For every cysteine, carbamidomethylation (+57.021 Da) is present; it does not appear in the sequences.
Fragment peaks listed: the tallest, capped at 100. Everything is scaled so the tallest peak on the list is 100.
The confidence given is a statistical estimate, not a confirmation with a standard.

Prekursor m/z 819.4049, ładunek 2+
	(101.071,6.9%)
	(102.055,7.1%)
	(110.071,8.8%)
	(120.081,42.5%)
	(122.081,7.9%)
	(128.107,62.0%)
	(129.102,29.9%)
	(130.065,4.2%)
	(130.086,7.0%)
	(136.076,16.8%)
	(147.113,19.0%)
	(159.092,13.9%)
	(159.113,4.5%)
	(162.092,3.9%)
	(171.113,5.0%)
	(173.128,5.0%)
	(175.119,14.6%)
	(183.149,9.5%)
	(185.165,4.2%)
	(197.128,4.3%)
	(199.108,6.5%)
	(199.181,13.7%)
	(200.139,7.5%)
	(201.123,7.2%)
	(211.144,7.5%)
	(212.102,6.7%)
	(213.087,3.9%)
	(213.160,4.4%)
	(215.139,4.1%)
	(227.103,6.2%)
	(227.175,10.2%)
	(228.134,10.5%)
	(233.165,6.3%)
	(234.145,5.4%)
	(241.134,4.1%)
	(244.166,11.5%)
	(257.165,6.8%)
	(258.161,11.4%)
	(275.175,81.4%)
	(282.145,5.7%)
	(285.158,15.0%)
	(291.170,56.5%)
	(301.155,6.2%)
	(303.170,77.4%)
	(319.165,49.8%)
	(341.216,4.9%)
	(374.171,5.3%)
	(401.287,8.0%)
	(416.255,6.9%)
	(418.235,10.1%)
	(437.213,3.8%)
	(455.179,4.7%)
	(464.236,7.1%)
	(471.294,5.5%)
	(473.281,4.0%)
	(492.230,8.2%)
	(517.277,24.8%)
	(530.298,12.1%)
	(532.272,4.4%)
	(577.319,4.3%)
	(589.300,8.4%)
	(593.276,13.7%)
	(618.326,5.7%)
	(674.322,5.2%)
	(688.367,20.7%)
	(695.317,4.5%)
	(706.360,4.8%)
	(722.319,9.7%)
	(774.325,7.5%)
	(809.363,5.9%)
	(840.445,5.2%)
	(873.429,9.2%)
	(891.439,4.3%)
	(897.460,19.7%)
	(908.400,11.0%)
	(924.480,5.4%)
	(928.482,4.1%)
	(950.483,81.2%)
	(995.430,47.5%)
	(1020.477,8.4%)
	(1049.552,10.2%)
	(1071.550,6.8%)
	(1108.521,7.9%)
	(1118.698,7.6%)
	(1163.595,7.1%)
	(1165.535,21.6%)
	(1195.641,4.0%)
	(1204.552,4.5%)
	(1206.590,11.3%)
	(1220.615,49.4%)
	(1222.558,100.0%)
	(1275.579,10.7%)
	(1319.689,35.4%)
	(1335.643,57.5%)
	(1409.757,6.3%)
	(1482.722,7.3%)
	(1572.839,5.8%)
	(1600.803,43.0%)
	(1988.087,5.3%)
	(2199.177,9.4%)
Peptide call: (ac)-LFIGGISWETSEEK
Reliability: favoured
Measured neutral mass: 1636.795 Da
Peak annotations:
ion	m/z
Imm-E	102.06
Imm-F	120.08
a1	128.11
y1-H2O	129.10
y1-NH3	130.09
y1	147.11
Imm-W	159.09
int(IG)	171.11
int(IS-CO)	173.13
int(IS)	201.12
int(IGG)	228.13
a2	275.18
b2-H2O	285.16
b2	303.17
int(IGGI)	341.22
b3	416.26
b4	473.28
y4	492.23
b5	530.30
y5	593.28
y6	722.32
y7	908.40
y8	995.43
y9	1108.52
y10	1165.54
y11-H2O	1204.55
y11	1222.56
y12	1335.64
y13	1482.72

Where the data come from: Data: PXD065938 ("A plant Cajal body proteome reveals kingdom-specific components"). In terms of species, the sample is from Nicotiana benthamiana. The sample: material: leaf nuclear fractions and isolated Cajal bodies; extract: fluorescence-activated sorted nuclei and particles, crosslink reversed; method: label-free, Orbitrap Exploris 480, top20 HCD; pooled peak list. Proteolysis: trypsin. Peaks come from MaxQuant's processed lists, in which most multiply charged fragments are given as 1+.